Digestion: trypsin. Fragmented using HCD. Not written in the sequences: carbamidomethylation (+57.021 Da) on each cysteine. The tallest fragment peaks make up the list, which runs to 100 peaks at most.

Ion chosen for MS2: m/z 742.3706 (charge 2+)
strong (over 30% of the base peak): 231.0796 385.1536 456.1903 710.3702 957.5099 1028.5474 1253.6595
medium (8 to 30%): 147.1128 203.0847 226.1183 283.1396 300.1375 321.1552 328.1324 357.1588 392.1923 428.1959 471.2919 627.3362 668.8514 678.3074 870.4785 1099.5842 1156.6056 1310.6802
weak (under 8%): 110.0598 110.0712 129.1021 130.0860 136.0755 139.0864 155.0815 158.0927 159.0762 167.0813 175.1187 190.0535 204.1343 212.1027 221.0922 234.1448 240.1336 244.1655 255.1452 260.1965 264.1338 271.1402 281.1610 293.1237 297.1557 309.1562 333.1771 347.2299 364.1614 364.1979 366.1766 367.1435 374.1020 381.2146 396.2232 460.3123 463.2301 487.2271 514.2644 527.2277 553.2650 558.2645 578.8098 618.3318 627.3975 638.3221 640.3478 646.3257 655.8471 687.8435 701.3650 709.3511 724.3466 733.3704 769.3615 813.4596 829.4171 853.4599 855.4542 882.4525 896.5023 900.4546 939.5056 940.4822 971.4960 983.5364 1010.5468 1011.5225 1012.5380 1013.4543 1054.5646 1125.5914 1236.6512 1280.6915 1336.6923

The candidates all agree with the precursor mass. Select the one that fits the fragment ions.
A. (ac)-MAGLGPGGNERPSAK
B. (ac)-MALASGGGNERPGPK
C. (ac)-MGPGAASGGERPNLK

Candidate C. How many b and y ions match? 3 for A, 4 for B and 21 for C.

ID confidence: high, 99%
Labelled peaks: 147.1128: y1 | 260.1965: y2 | 471.2919: y4 | 627.3975: y5 | 813.4596: y7 | 870.4785: y8 | 957.5099: y9 | 1028.5474: y10 | 1099.5842: y11 | 1156.6056: y12 | 578.8098: y12²⁺ | 1253.6595: y13 | 627.3362: y13²⁺ | 1310.6802: y14 | 655.8471: y14²⁺ | 231.0796: b2 | 328.1324: b3 | 385.1536: b4 | 456.1903: b5 | 527.2277: b6 | 1013.4543: b11 | 129.1021: y1-H2O | 130.0860: y1-NH3 | 853.4599: y8-NH3 | 939.5056: y9-H2O | 940.4822: y9-NH3 | 1011.5225: y10-NH3 | 618.3318: y13-H2O²⁺ | 367.1435: b4-H2O | 203.0847: a2 | 300.1375: a3 | 357.1588: a4 | 428.1959: a5 | 733.3704: precursor-H2O²⁺ | 155.0815: GP internal | 159.0762: AS internal | 212.1027: PN internal | 226.1183: PGA internal | 283.1396: GPGA internal | 297.1557: PGAA internal